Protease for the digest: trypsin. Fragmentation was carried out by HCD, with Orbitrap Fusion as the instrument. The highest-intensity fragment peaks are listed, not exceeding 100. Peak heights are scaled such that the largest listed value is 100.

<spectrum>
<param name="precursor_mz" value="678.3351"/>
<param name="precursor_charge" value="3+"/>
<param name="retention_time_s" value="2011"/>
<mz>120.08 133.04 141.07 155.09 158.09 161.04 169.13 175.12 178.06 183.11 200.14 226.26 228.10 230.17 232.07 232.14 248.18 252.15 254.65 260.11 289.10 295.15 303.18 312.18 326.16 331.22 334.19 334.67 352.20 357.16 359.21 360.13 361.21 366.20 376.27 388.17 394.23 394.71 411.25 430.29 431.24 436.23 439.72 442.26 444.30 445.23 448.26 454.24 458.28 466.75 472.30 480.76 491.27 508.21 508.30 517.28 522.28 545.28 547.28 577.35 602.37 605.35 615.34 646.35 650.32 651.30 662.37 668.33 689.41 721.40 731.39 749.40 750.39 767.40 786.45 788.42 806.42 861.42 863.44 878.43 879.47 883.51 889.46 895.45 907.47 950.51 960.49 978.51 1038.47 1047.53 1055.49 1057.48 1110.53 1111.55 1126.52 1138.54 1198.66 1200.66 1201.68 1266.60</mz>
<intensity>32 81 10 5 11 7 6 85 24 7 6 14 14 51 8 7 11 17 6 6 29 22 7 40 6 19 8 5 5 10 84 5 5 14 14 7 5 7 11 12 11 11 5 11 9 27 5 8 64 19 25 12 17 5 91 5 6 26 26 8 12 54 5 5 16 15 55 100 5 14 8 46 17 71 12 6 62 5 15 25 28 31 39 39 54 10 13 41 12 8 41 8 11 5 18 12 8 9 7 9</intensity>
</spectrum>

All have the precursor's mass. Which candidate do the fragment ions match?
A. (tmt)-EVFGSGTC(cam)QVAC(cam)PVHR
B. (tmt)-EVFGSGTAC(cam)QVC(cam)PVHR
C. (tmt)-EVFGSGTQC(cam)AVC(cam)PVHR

Candidate B. Match counts for b and y ions: 15 for A, 21 for B and 17 for C.

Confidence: 99%
Explained peaks:
120.08,imm F
133.04,imm C(cam)
158.09,y1-NH3
175.12,y1
230.17,intact tag
232.07,int(AC(cam))
254.65,y4^2
260.11,int(VC(cam))
289.10,int(C(cam)Q)
295.15,y2-NH3
312.18,y2
326.16,y5-NH3^2
331.22,a1
334.19,int(PVH)
334.67,y5^2
357.16,int(VC(cam)P)
359.21,b1
388.17,int(C(cam)QV)
411.25,y3
430.29,a2
439.72,y7-NH3^2
458.28,b2
491.27,y4-NH3
508.30,y4
577.35,a3
605.35,b3
651.30,y5-NH3
662.37,b4
668.33,y5
721.40,a5
731.39,b5-H2O
749.40,b5
767.40,y6
788.42,b6-H2O
806.42,b6
878.43,y7-NH3
889.46,b7-H2O
895.45,y7
907.47,b7
950.51,a8
960.49,b8-H2O
978.51,b8
1038.47,y8-NH3
1055.49,y8
1126.52,y9
1138.54,b9
1266.60,b10